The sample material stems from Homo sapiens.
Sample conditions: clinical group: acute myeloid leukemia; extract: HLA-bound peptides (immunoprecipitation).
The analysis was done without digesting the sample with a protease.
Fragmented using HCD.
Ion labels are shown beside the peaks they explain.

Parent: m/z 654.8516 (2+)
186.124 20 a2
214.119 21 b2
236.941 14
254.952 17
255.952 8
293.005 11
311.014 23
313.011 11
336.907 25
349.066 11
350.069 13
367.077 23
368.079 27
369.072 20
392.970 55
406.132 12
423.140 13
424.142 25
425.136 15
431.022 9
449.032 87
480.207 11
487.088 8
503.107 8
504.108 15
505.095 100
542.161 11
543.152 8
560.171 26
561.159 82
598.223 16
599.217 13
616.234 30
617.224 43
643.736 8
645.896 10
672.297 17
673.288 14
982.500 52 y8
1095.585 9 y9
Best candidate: NVLPGEFYITR
Match confidence: toss-up
Runners-up: none
Neutral mass: 1307.689 Da